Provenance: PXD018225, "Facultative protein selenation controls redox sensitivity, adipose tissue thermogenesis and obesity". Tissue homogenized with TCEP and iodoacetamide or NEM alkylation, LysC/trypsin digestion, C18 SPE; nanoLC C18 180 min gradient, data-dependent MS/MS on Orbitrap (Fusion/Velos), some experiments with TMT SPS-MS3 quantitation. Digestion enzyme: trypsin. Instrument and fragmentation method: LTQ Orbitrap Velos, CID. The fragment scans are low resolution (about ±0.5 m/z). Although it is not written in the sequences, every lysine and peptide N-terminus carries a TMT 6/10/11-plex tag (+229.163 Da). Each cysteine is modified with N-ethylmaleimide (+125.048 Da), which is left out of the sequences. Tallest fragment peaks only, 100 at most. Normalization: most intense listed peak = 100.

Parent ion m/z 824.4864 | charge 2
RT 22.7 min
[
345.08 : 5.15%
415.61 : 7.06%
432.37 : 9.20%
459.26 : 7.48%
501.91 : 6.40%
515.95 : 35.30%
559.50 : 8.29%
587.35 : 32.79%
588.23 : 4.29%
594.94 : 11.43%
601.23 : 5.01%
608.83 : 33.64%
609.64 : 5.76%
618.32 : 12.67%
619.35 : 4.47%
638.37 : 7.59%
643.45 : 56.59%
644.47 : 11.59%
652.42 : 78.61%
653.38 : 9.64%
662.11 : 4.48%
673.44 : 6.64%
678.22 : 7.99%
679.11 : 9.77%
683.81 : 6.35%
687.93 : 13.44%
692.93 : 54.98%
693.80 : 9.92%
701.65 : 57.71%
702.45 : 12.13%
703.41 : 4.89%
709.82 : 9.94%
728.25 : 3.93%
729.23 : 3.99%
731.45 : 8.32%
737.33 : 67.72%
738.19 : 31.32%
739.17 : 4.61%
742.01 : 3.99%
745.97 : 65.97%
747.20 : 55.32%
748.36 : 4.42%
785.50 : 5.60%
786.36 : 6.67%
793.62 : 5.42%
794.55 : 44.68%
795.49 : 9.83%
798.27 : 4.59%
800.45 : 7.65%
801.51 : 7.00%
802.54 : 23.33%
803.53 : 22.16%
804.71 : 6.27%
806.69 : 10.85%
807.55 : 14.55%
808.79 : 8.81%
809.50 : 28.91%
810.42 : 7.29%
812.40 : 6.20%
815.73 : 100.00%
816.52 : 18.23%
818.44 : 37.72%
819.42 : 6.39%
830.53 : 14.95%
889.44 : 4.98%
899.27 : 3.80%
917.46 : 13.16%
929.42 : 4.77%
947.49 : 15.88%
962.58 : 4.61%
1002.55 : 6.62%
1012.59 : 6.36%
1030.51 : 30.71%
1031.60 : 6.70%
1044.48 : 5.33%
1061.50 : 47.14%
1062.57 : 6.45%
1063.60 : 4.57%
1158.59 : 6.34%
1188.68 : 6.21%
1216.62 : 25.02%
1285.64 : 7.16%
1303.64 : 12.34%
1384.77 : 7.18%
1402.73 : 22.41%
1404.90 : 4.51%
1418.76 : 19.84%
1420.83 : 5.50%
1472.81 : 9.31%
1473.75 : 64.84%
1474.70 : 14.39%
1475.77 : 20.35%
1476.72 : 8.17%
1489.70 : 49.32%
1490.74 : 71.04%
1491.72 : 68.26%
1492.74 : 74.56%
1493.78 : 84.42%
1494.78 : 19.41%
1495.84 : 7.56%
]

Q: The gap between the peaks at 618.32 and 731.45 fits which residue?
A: The distance between the peaks is 113.13, which fits the residue mass of leucine or isoleucine (L/I), 113.08.

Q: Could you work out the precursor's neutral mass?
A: Using (m/z − 1.00728) × 2, the mass is 1646.958 Da.

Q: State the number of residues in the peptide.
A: The peptide is 10 residues long.

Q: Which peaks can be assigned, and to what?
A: {"y3": 345.08, "y4": 432.37, "y5": 618.32, "y6": 731.45, "y7": 818.44, "y8": 947.49, "y9": 1061.50, "b1": 587.35, "b3": 830.53, "b4": 917.46, "b5": 1030.51, "b5 2+": 515.95, "b6": 1216.62, "b6 2+": 608.83, "b7": 1303.64, "b7 2+": 652.42, "b8": 1402.73, "b9": 1473.75, "b9 2+": 737.33, "y5-NH3": 601.23, "y7-H2O": 800.45, "y8-H2O": 929.42, "y9-NH3": 1044.48, "b3-H2O": 812.40, "b5-H2O": 1012.59, "b7-H2O": 1285.64, "b8-H2O": 1384.77, "a1": 559.50, "a2": 673.44, "a3": 802.54, "a4": 889.44, "a5": 1002.55, "a6": 1188.68, "parent-H2O 2+": 815.73, "b1 isotope": 588.23, "y5 isotope": 619.35, "y7 isotope": 819.42, "b5 isotope": 1031.60, "y9 isotope": 1062.57, "b9 isotope": 1474.70}

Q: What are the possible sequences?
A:
1) KNESLWSVAR | 99%

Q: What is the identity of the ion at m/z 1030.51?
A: Identity of m/z 1030.51: b5 - the first 5 residues (KNESL), charge 1+.

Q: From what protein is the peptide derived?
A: Glycerol-3-phosphate acyltransferase 1, mitochondrial (Gpam, Q61586), residues 374 to 383.

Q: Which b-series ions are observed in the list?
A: b1, b3, b4, b5, b6, b7, b8 and b9.